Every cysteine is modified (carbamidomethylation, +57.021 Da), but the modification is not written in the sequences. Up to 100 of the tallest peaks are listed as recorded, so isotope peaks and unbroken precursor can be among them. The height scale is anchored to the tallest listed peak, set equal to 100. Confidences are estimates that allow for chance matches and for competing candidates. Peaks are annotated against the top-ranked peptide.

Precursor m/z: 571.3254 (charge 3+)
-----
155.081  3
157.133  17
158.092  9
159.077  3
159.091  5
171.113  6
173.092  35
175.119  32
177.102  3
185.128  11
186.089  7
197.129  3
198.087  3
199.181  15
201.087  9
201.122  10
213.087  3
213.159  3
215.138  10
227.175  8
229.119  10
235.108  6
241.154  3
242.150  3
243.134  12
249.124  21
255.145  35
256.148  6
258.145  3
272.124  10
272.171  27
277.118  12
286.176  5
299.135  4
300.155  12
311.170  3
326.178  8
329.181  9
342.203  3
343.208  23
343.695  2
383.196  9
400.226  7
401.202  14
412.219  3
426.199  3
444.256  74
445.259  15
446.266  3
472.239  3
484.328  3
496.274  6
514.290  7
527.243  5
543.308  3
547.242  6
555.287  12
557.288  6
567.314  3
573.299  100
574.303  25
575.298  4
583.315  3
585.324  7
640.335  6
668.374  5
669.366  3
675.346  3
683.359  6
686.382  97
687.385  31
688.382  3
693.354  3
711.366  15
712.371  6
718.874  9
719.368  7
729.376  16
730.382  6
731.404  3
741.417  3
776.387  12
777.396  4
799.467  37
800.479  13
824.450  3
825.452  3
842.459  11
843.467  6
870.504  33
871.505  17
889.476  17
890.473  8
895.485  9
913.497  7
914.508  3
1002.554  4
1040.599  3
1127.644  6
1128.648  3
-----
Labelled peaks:
- y1, 175.119
- y2, 272.171
- y3, 343.208
- y4, 444.256
- y5, 573.299
- y6, 686.382
- y6 2+, 343.695
- y7, 799.467
- y8, 870.504
- y11, 1127.644
- b2, 173.092
- b3, 286.176
- b4, 401.202
- b5, 514.290
- b6, 585.324
- b8, 729.376
- b9, 842.459
- b10, 913.497
- y1-NH3, 158.092
- y2-NH3, 255.145
- y3-NH3, 326.178
- y5-H2O, 555.287
- y6-H2O, 668.374
- b2-H2O, 155.081
- b4-H2O, 383.196
- b5-H2O, 496.274
- b6-H2O, 567.314
- b8-H2O, 711.366
- b9-H2O, 824.450
- b10-H2O, 895.485
- int(AL-CO), 157.133
- int(AS), 159.077
- int(GI), 171.113
- int(AL), 185.128
- int(IL-CO), 199.181
- int(LD-CO), 201.122
- int(LE-CO), 215.138
- int(IL), 227.175
- int(LD), 229.119
- int(GIA), 242.150
- int(LE), 243.134
- int(SGI), 258.145
- int(ALD), 300.155
- int(LASG), 329.181
- int(LDL), 342.203
- y2-NH3 iso1, 256.148
- y4 iso1, 445.259
- y4 iso2, 446.266
- y5 iso1, 574.303
- y6 iso1, 687.385
- y6 iso2, 688.382
- b8-H2O iso1, 712.371
- b8 iso1, 730.382
- b9-H2O iso1, 825.452
- b9 iso1, 843.467
- y8 iso1, 871.505
- b10 iso1, 914.508
- y11 iso1, 1128.648
First choice: TALDLASGIAILETAPR, probability 0.99
PTMs: none
Mass error: +1.6 ppm
Explained intensity: 79%
Cleavages seen: 14 of 16
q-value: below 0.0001
Protein: UvrABC system protein A (uvrA, Q5LRB1)
Order taken from the database: T1-A2, S7-G8

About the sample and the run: Species listed for the study: Alteromonas macleodii and Ruegeria pomeroyi DSS-3. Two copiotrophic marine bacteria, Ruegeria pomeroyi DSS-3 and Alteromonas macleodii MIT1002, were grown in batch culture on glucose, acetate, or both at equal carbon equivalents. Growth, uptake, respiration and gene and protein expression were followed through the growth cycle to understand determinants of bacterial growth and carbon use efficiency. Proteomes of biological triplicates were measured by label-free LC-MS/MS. Sample conditions: strain: DSS-3; material: cells; medium: glucose + acetate. Proteolysis was carried out with trypsin. Acquisition was done on Orbitrap Fusion.